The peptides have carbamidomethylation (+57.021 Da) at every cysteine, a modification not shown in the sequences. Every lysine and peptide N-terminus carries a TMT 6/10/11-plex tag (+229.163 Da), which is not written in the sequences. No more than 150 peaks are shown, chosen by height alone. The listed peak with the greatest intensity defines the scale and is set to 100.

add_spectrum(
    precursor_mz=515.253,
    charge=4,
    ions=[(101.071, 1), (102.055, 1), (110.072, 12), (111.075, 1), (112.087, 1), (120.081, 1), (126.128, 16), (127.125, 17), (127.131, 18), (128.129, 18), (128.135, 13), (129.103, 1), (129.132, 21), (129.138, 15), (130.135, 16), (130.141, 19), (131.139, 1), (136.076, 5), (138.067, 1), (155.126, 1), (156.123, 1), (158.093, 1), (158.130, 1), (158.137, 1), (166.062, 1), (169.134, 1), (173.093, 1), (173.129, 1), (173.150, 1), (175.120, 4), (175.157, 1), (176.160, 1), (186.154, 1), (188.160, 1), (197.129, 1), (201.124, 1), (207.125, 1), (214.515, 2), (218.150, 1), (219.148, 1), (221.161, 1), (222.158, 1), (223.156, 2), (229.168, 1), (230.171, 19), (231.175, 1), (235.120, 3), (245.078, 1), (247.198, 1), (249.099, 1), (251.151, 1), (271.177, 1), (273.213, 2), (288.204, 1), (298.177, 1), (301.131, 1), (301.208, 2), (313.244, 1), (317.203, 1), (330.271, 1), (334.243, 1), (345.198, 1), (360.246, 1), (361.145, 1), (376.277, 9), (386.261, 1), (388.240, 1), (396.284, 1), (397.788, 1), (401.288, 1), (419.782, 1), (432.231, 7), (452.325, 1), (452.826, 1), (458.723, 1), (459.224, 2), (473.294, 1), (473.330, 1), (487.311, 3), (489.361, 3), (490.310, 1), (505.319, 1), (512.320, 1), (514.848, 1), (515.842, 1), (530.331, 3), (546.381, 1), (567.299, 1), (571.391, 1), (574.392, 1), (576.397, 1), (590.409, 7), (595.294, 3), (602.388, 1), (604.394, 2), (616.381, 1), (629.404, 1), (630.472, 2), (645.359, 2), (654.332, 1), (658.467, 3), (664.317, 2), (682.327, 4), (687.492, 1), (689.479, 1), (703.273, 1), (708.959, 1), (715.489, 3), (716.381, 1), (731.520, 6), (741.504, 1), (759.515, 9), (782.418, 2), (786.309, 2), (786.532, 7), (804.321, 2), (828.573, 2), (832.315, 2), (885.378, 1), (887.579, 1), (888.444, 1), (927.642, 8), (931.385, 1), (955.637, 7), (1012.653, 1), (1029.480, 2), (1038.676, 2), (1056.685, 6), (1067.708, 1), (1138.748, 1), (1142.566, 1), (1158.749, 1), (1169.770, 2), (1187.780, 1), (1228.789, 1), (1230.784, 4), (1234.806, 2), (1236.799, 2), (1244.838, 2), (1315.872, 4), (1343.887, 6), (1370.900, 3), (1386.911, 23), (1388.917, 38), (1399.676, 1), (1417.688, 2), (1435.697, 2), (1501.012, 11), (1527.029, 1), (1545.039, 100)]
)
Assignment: SDYSPHISCHDELLR (0.90)
Modified residues: only the fixed ones
Chemical formula: C85[13C]4H137N24[15N]O29S
Bonds covered: 12 of 14
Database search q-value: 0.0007
Source protein: Zinc finger protein 318 (ZNF318, Q5VUA4)
Position in protein: 234-248
Measured neutral mass: 2056.983 Da
Identified fragments:
175.12  y1 +R
288.20  y2 +L
401.29  y3 +L
530.33  y4 +E
645.36  y5 +D
782.42  y6 +H
1029.48  y8 +SC
1142.57  y9 +I
317.20  b1 +S
432.23  b2 +D
595.29  b3 +Y
682.33  b4 +S
458.72  b6++ +PH
158.09  y1-NH3
271.18  y2-NH3
512.32  y4-H2O
664.32  b4-H2O
567.30  a3
654.33  a4
102.06  immonium E
110.07  immonium H
112.09  immonium R-NH3
136.08  immonium Y
230.17  cleaved tag
126.13  reporter
127.13  reporter
127.13  reporter
128.13  reporter
128.14  reporter
129.13  reporter
129.14  reporter
130.14  reporter
130.14  reporter
131.14  reporter
111.08  immonium H 13C
231.18  cleaved tag 13C

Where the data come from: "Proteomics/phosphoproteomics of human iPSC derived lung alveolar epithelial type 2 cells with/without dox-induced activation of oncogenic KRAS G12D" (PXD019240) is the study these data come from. The sample comes from Homo sapiens. Sample details: strain: iPSC line with NKX2-1 GFP and SFTPC tdTomato reporters; material: iPSC-derived alveolar epithelial type 2 cells; genotype: doxycycline-inducible KRAS G12D in AAVS1; extract: whole proteome; tmt mix: doxycycline vs vehicle. Digestion was done with trypsin. Measured on Q Exactive HF-X. Charge deconvolution was applied to those fragments whose charge was readable.